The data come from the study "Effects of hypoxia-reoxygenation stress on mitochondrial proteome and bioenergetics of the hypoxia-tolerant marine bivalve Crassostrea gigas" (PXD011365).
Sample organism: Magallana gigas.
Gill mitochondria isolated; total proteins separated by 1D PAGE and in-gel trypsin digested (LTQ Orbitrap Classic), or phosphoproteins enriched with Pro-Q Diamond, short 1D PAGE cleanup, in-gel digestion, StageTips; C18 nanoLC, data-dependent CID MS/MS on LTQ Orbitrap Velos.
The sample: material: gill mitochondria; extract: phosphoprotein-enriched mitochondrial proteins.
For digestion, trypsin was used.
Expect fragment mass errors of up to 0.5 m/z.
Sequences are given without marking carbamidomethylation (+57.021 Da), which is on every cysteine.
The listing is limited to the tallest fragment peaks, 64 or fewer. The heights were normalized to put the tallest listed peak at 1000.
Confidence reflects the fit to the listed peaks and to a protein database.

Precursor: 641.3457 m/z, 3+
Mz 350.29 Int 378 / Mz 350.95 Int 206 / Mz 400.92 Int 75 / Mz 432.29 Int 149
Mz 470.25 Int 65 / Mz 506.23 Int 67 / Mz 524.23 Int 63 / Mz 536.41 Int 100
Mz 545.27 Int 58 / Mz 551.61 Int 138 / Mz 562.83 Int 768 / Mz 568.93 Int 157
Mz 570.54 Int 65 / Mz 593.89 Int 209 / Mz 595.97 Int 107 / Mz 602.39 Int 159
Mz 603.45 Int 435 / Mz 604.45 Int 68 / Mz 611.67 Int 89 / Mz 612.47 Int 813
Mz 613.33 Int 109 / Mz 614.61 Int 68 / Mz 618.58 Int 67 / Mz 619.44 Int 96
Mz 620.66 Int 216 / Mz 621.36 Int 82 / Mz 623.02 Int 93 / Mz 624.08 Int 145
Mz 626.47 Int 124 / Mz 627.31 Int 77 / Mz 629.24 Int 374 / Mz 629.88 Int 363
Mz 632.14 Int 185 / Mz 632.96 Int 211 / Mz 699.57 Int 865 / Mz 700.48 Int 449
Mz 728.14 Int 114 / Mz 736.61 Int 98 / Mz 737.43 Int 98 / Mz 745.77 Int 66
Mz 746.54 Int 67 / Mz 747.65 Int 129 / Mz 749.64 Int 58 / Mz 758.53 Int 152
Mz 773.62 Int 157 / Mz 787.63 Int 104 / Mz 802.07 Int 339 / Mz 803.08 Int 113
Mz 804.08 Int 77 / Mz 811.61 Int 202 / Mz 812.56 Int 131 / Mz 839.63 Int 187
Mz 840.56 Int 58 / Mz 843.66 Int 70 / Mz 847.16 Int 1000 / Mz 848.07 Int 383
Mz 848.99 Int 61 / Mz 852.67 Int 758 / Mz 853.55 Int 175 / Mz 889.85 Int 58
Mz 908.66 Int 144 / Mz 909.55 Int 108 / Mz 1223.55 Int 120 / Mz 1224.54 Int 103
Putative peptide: AFTGFIVDRDTPGITVGR (0.90)
Mods: none
Precursor mass error: +4.9 ppm
Matched intensity: 46%
Bonds covered: 11 of 17
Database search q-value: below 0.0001
Protein: Medium-chain specific acyl-CoA dehydrogenase, mitochondrial (A0A8W8KTG8)
Organism: Magallana gigas
Neutral mass: 1921.015 Da
Fragment ions: y(7)++ = 350.29 | y(8)++ = 400.92 | y(4) = 432.29 | b(5)-H2O = 506.23 | b(5) = 524.23 | y(10)++ = 536.41 | y(5) = 545.27 | y(16)+++ = 568.93 | y(11)++ = 593.89 | y(6) = 602.39 | b(11)-H2O++ = 603.45 | b(11)++ = 612.47 | b(6)-H2O = 619.44 | y(7) = 699.57 | y(7) M+1 = 700.48 | b(7) = 736.61 | b(14)++ = 745.77 | y(14)++ = 773.62 | b(15)-H2O++ = 787.63 | y(15)++ = 802.07 | y(16)-H2O++ = 843.66 | y(16)++ = 852.67 | b(11) = 1223.55 | b(11) M+1 = 1224.54